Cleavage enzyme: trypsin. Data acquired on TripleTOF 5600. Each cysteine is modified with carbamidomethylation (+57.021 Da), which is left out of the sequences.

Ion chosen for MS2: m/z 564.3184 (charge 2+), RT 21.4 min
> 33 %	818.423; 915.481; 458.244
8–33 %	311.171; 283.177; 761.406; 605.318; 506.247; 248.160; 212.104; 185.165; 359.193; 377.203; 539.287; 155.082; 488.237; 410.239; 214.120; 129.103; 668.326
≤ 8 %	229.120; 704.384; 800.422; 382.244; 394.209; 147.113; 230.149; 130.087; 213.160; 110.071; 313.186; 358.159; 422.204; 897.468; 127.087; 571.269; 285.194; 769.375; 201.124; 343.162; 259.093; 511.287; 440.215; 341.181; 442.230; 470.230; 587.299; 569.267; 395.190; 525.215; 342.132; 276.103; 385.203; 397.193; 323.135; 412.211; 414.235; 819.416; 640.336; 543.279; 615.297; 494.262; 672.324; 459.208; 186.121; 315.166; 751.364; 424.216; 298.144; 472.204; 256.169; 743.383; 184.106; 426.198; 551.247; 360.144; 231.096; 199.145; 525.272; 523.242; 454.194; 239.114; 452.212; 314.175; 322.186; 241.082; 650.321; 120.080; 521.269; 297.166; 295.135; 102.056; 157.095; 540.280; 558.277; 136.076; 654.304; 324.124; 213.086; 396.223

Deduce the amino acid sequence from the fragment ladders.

The precursor is at m/z 564.3184, its charge is 2+, and its neutral mass is 1126.622 Da.

y series, C-terminal residue first, counted from water plus a proton (19.018):
y1 147.113: +128.095 = K
y2 248.160: +101.047 = T
y3 377.203: +129.043 = E
y4 506.247: +129.044 = E
y5 605.318: +99.071 = V
y6 704.384: +99.066 = V
y7 761.406: +57.022 = G
y8 818.423: +57.017 = G
y9 915.481: +97.058 = P
How far from the last y ion to MH+? 212.15 = maybe L/I + V; order not shown

Result: [212.15]PGGVVEETK, incomplete where a mass is shown.

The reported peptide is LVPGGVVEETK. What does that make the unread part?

The gap of 212.15 is LV, calculated 212.152.
The whole peptide comes to 1126.623 Da, against 1126.622 measured.

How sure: near certain
Ion assignments: 102.056 Imm-E, 127.087 int(PG-CO), 129.103 y1-H2O, 130.087 y1-NH3, 147.113 y1, 155.082 int(PG), 185.165 a2, 199.145 int(VV), 201.124 int(VE-CO), 212.104 int(PGG), 213.086 int(ET-H2O), 213.160 b2, 214.120 int(GGV), 229.120 int(VE), 230.149 y2-H2O, 231.096 int(ET), 241.082 int(EE-H2O), 248.160 y2, 259.093 int(EE), 311.171 int(VPGG), 313.186 int(GGVV), 342.132 int(EET-H2O), 358.159 int(VEE), 359.193 y3-H2O, 360.144 int(EET), 377.203 y3, 410.239 int(PGGVV), 458.244 y9^2+, 459.208 int(VEET), 488.237 y4-H2O, 506.247 y4, 539.287 int(PGGVVE), 605.318 y5, 704.384 y6, 761.406 y7, 800.422 y8-H2O, 818.423 y8, 897.468 y9-H2O, 915.481 y9